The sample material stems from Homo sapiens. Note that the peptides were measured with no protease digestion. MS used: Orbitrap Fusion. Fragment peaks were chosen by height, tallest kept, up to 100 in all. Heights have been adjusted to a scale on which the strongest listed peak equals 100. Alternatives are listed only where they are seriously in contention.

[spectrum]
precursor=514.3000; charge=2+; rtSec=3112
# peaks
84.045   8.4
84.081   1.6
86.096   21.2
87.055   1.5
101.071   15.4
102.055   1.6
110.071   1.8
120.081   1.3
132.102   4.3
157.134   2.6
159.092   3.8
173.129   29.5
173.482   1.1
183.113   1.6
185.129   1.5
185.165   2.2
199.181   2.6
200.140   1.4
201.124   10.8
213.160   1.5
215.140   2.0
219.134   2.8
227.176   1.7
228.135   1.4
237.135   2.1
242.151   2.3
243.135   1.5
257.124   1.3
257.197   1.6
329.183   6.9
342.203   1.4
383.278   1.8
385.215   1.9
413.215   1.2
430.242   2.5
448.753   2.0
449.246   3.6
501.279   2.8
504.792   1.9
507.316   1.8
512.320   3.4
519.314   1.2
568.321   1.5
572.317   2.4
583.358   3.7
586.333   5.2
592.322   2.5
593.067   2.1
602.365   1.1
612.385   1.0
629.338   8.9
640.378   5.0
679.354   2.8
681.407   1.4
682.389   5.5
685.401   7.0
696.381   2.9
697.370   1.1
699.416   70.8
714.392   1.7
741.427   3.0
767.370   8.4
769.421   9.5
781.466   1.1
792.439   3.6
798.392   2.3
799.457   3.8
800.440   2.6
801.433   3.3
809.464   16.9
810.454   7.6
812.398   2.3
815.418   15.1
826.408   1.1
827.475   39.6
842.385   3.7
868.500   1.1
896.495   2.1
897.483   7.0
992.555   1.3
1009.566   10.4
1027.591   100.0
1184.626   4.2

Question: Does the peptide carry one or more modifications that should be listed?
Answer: Negative.

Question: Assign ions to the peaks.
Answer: 132.10 y1 +I; 219.13 y2 +S; 602.37 y5 +RLN; 699.42 y6 +P; 827.48 y7 +Q; 201.12 b2 +SL; 329.18 b3 +Q; 809.46 b7; 896.50 b8 +S; 448.75 b8++; 681.41 y6-H2O; 682.39 y6-NH3; 810.45 y7-NH3; 183.11 b2-H2O; 792.44 b7-NH3; 173.13 a2; 781.47 a7; 868.50 a8; 1027.59 p; 200.14 internal LN-CO; 228.14 internal LN; 242.15 internal LQ; 568.32 internal PRLNS; 84.05 immonium Q-NH3; 86.10 immonium L/I; 87.06 immonium N; 101.07 immonium Q

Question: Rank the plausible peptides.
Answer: SLQPRLNSI
Confidence: 95%